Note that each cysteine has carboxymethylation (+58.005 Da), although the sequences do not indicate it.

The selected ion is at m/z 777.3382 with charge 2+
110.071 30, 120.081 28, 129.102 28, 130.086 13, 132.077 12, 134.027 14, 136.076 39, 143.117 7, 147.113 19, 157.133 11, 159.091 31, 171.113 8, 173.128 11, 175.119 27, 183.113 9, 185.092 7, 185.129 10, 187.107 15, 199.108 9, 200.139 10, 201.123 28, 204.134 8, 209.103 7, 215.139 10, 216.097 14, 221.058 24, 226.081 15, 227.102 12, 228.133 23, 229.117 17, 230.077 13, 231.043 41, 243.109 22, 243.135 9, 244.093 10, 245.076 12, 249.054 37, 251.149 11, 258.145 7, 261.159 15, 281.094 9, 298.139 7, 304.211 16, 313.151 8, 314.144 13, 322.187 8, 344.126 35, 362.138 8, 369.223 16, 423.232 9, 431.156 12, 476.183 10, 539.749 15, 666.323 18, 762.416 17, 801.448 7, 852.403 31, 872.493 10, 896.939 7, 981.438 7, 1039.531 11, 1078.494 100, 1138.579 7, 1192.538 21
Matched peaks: immonium F 120.081, a1+ 134.027, immonium W 159.091, int. SL-CO 173.128, y1+ 175.119, int. SL-H2O 183.113, int. PE-CO 199.108, int. LN-CO 200.139, int. SL 201.123, int. NE-CO 216.097, a2+ 221.058, int. NE-H2O 226.081, int. PE 227.102, int. LN 228.133, b2-H2O+ 231.043, int. NE 244.093, b2+ 249.054, y2+ 322.187, b3-H2O+ 344.126, b3+ 362.138, y3+ 423.232, b4+ 476.183, y8++ 539.749, y5+ 666.323, y6+ 852.403, y7+ 981.438, y8+ 1078.494, y9+ 1192.538
Best hit: CSLNPEWNETFR (prob. 0.99)
PTMs: only the fixed ones; Elemental formula: C67H96N18O23S; Calculated mass: 1552.6616 Da; Precursor error: +0.1 ppm; Bond coverage: 9 of 11; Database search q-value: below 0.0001; Measured neutral mass: 1552.662 Da

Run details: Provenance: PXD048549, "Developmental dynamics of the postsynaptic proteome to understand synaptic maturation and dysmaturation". The study covers Callithrix jacchus and Mus musculus. Conditions of this sample: health: normal; time: adult; extract: postsynaptic density fraction. Proteins were digested with trypsin. Instrument = Q Exactive HF-X; fragmentation = HCD.